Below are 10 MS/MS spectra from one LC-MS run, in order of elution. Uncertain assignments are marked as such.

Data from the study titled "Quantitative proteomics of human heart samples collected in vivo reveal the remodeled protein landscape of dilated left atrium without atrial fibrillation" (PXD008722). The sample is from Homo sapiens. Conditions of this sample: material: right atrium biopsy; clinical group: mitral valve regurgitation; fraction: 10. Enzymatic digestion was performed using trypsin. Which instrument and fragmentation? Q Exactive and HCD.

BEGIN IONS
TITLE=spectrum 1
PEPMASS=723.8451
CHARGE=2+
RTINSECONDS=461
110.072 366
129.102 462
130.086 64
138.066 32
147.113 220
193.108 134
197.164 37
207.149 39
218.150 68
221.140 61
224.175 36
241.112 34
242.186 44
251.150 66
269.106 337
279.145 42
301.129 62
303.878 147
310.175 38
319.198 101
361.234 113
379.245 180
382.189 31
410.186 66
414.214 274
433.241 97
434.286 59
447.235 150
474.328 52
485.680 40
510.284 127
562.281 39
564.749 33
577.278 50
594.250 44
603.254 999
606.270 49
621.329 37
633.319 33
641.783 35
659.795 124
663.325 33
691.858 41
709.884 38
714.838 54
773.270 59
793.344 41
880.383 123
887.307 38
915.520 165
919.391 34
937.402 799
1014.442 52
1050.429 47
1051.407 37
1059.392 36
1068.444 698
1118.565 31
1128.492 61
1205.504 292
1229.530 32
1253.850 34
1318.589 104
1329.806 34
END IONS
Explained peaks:
147.113  y1
218.150  y2
319.198  y3
433.241  y4
562.281  y5
633.319  y6
793.344  y7
880.383  y8
937.402  y9
1068.444  y10
1205.504  y11
603.254  y11^2+
1318.589  y12
659.795  y12^2+
242.186  b2
379.245  b3
510.284  b4
1014.442  b9
1128.492  b10
564.749  b10^2+
1229.530  b11
129.102  y1-H2O
130.086  y1-NH3
919.391  y9-H2O
1050.429  y10-H2O
1051.407  y10-NH3
594.250  y11-H2O^2+
224.175  b2-H2O
361.234  b3-H2O
606.270  b11-H2O^2+
641.783  b12-H2O^2+
714.838  precursor-H2O^2+
241.112  internal-HM-CO
251.150  internal-IH
269.106  internal-HM
382.189  internal-IHM
110.072  H immonium
Proposed sequence: KIHMGSC(+57.02)AENTAK
P(correct): 99%

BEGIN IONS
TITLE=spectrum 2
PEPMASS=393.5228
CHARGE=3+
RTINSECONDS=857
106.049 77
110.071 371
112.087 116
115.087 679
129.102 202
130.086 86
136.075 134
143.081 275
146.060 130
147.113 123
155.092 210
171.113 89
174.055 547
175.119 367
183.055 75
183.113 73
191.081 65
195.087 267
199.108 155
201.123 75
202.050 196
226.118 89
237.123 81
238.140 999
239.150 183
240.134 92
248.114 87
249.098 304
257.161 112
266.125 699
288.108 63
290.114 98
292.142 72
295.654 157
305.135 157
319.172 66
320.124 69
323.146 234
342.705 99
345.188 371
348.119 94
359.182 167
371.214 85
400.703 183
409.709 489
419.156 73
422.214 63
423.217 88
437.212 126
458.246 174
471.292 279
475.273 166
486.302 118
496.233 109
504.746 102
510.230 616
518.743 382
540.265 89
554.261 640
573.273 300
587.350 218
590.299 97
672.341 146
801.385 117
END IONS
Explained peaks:
175.119  y1
475.273  y4
238.140  y4^2+
590.299  y5
295.654  y5^2+
345.188  y6^2+
409.709  y7^2+
518.743  y8^2+
554.261  y9^2+
143.081  b2
371.214  y3-NH3
458.246  y4-NH3
573.273  y5-NH3
672.341  y6-NH3
801.385  y7-NH3
400.703  y7-H2O^2+
510.230  y8-NH3^2+
115.087  a2
290.114  internal-AW(+31.99)
320.124  internal-W(+31.99)E-CO
348.119  internal-W(+31.99)E
419.156  internal-AW(+31.99)E
112.087  R-NH3 immonium
Proposed sequence: AAW(+31.99)EVDSGRR
P(correct): 90%

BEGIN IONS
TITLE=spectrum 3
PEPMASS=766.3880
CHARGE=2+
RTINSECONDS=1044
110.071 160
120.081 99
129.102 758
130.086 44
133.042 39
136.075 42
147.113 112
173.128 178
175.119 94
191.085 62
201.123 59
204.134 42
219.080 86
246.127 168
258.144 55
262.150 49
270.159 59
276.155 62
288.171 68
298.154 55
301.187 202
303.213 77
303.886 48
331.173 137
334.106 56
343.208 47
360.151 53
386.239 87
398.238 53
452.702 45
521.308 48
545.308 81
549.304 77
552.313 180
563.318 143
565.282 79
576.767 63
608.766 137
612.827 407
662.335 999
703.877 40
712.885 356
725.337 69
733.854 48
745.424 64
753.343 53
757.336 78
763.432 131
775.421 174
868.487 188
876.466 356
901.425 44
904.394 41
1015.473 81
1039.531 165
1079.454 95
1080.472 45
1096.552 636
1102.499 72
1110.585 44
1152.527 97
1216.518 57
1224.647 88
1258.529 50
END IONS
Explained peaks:
175.119  y1
262.150  y2
201.123  b2
386.239  b4
549.304  b5
763.432  b7
1110.585  b10
745.424  b7-H2O
173.128  a2
521.308  a5
110.071  H immonium
133.042  C(cam) immonium
136.075  Y immonium
Proposed sequence: SIKGYTLP(+15.99)PHC(+57.02)SR
P(correct): 30%
Alternative assignments: SIKGYTLPP(+15.99)HC(+57.02)SR, probability 30%; SIKGYTLPPH(+15.99)C(+57.02)SR, probability 10%
These differ only in where the modification sits.

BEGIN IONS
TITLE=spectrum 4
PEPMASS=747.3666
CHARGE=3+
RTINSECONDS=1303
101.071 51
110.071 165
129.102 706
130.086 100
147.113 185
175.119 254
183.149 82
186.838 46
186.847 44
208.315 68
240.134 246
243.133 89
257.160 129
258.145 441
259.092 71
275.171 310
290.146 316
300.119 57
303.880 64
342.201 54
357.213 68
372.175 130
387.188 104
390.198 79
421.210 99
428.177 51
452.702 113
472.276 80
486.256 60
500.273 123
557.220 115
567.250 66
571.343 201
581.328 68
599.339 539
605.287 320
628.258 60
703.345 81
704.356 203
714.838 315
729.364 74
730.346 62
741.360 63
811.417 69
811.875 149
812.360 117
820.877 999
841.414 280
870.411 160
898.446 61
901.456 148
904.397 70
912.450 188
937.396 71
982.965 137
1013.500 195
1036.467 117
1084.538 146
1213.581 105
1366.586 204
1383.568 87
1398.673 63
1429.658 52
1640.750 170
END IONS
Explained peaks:
147.113  y1
275.171  y2
390.198  y3
605.287  y5
704.356  y6
841.414  y7
421.210  y7^2+
912.450  y8
1013.500  y9
1084.538  y10
1213.581  y11
714.838  y13^2+
1640.750  y15
820.877  y15^2+
870.411  y16^2+
258.145  b2
387.188  b3
500.273  b4
599.339  b5
811.417  b7
898.446  b8
1398.673  b13
982.965  b18^2+
129.102  y1-H2O
130.086  y1-NH3
257.160  y2-H2O
811.875  y15-H2O^2+
812.360  y15-NH3^2+
240.134  b2-H2O
581.328  b5-H2O
472.276  a4
571.343  a5
741.360  precursor-NH3^3+
243.133  internal-EI
259.092  internal-EE
300.119  internal-PDS
342.201  internal-EIV
372.175  internal-EEI
428.177  internal-PDSQ
557.220  internal-PDSQE
628.258  internal-PDSQEA
101.071  Q immonium
110.071  H immonium
Proposed sequence: KEEIVPDSQEATAHVSQDQK with an M+1 precursor
P(correct): 99%

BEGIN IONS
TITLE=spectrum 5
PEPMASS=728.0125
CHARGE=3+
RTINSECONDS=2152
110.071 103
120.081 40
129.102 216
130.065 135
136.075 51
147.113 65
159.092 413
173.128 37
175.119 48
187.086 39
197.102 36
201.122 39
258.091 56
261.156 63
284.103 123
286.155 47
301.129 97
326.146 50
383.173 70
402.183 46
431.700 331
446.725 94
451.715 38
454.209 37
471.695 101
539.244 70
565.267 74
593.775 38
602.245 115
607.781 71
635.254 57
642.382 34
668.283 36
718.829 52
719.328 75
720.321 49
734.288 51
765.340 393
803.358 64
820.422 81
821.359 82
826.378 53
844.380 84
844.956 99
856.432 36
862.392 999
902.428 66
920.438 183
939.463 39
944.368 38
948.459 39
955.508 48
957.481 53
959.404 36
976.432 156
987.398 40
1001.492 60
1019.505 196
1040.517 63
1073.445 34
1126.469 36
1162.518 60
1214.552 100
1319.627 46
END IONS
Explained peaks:
147.113  y1
261.156  y3
539.244  y5
668.283  y6
765.340  y7
383.173  y7^2+
862.392  y8
431.700  y8^2+
976.432  y9
1162.518  y10
720.321  b6
920.438  b8
1019.505  b9
1319.627  b11
129.102  y1-H2O
844.380  y8-H2O
959.404  y9-NH3
803.358  b7-H2O
402.183  b7-H2O^2+
902.428  b8-H2O
451.715  b8-H2O^2+
955.508  b9-CH4SO
1001.492  b9-H2O
173.128  internal-TV-CO
201.122  internal-TV
286.155  internal-VW
301.129  internal-WN
602.245  internal-PPEYD
136.075  Y immonium
159.092  W immonium
Proposed sequence: VSKEEM(+15.99)TVVWNPPEYDGGK with an M+1 precursor
P(correct): 99%

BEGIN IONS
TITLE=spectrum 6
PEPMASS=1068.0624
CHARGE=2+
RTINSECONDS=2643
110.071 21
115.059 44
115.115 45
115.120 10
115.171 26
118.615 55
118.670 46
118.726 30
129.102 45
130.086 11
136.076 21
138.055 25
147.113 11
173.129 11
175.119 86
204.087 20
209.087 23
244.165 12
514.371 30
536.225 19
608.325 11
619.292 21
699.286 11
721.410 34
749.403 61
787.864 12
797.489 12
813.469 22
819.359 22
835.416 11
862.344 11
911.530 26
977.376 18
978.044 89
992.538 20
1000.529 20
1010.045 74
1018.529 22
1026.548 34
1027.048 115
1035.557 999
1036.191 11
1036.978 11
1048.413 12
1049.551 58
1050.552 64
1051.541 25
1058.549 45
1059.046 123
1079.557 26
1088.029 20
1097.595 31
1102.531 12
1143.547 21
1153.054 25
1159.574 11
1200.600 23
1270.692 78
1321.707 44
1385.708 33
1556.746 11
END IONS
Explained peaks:
175.119  y1
514.371  y4
797.489  y7
911.530  y8
1385.708  y12
1010.045  y17^2+
749.403  b6
1321.707  y12-CH4SO
978.044  y17-CH4SO^2+
619.292  b5-NH3
1556.746  b14-CH4SO
721.410  a6
1035.557  precursor-CH4SO^2+
1058.549  precursor-H2O^2+
1059.046  precursor-NH3^2+
110.071  H immonium
Proposed sequence: DRNLHIPTM(+15.99)ENGPELILR with an M+1 precursor
P(correct): 80%

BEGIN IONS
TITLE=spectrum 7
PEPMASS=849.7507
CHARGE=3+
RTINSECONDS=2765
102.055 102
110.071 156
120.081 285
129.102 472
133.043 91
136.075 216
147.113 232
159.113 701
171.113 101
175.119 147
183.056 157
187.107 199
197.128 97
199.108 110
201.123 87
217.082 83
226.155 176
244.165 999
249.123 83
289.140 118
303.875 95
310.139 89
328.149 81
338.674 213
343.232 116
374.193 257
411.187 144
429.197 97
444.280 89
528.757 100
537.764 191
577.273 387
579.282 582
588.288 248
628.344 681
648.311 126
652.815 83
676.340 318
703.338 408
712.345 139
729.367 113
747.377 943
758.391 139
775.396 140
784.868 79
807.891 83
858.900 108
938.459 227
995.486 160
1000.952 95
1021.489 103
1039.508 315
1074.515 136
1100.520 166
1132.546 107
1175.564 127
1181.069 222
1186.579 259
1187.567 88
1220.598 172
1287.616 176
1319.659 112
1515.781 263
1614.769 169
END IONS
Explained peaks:
147.113  y1
244.165  y2
343.232  y3
444.280  y4
775.396  y6
938.459  y7
1039.508  y8
1186.579  y9
1287.616  y10
1614.769  y13
807.891  y13^2+
1132.546  y20^2+
1181.069  y21^2+
187.107  b2
129.102  y1-H2O
226.155  y2-H2O
628.344  y5-H2O
1021.489  y8-H2O
159.113  a2
171.113  internal-VA
197.128  internal-VP
199.108  internal-PT
201.123  internal-TV
249.123  internal-TF
310.139  internal-PTE-H2O
328.149  internal-PTE
429.197  internal-PTET
577.273  internal-PPSASH
102.055  E immonium
110.071  H immonium
120.081  F immonium
136.075  Y immonium
Proposed sequence: SVPPSASHVAPTETFTYEW(+15.99)TVPK
P(correct): 75%

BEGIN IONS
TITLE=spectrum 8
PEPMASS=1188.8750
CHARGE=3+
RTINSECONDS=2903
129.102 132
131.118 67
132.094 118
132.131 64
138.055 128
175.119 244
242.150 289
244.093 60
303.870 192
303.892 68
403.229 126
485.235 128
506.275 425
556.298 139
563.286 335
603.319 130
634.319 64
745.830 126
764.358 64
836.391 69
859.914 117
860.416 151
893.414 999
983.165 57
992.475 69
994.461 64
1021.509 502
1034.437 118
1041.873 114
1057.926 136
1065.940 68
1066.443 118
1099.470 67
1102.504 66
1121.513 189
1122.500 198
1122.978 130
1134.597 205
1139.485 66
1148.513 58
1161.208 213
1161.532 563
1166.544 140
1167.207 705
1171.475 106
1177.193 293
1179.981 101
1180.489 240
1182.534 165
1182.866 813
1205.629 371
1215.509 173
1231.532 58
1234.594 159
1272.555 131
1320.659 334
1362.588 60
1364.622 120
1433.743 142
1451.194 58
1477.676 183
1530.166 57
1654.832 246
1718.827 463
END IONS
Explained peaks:
175.119  y1
506.275  y4
836.391  y7
893.414  y8
1021.509  y9
1134.597  y10
1205.629  y11
603.319  y11^2+
1320.659  y12
1433.743  y13
1362.588  b10
745.830  b11^2+
1065.940  b16^2+
1215.509  b19^2+
1364.622  b22^2+
1171.475  b18-NH3^2+
1167.207  precursor-CH4SO^3+
1182.534  precursor-H2O^3+
1182.866  precursor-NH3^3+
242.150  internal-QI
1066.443  b16^2+ 13C
Proposed sequence: QEMM(+15.99)EYRHQIQSYTC(+57.02)EIDALKGTNDSLMR with an M+1 precursor
P(correct): 45%
Alternative assignments: QEM(+15.99)MEYRHQIQSYTC(+57.02)EIDALKGTNDSLMR with an M+1 precursor, probability 45%
These differ only in where the modification sits.

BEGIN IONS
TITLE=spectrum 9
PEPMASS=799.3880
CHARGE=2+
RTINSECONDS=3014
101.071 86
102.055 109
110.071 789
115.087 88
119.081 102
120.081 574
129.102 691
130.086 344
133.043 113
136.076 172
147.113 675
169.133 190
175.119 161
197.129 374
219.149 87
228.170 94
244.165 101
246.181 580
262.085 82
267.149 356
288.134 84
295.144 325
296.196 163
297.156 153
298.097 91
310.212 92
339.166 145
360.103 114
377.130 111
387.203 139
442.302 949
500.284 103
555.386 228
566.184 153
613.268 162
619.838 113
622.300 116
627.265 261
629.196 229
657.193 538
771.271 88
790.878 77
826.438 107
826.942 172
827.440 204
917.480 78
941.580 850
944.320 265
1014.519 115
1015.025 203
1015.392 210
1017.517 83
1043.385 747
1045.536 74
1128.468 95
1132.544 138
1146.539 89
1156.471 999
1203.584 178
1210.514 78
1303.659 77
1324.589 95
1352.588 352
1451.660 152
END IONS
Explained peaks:
147.113  y1
246.181  y2
442.302  y4
555.386  y5
629.196  b5
944.320  b7
1043.385  b8
1156.471  b9
627.265  b10^2+
1352.588  b11
1451.660  b12
129.102  y1-H2O
130.086  y1-NH3
228.170  y2-H2O
1015.392  a8
1324.589  a11
790.878  precursor-NH3^2+
169.133  internal-PV-CO
197.129  internal-PV
296.196  internal-PVV
298.097  internal-C(+57.02)H
310.212  internal-VLP
110.071  H immonium
133.043  C(cam) immonium
Proposed sequence: TDDC(+57.02)HPW(+31.99)VLPVVK
P(correct): 85%

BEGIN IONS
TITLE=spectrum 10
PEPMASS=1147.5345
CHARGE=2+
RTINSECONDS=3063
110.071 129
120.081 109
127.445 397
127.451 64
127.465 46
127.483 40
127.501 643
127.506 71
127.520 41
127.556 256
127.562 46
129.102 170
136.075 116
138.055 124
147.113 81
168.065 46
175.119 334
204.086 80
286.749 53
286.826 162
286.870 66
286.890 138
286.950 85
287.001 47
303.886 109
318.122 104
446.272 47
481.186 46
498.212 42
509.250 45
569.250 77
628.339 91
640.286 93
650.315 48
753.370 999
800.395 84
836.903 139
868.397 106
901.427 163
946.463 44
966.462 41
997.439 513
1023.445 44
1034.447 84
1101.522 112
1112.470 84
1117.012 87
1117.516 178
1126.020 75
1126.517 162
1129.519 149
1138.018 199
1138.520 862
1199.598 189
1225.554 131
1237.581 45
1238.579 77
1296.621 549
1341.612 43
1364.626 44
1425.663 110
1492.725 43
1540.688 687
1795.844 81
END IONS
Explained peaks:
175.119  y1
498.212  y3
569.250  y4
640.286  y5
753.370  y6
868.397  y7
997.439  y8
1112.470  y9
1225.554  y10
836.903  y13^2+
901.427  y14^2+
1296.621  b11
1425.663  b12
1540.688  b13
1795.844  b16
318.122  y2-NH3
481.186  y3-NH3
1364.626  y11-NH3
1492.725  y12-NH3
1138.018  precursor-H2O^2+
1138.520  precursor-NH3^2+
120.081  F immonium
136.075  Y immonium
Proposed sequence: GAFSEEYKRLDEDLAAYC(+57.02)R with an M+1 precursor
P(correct): 99%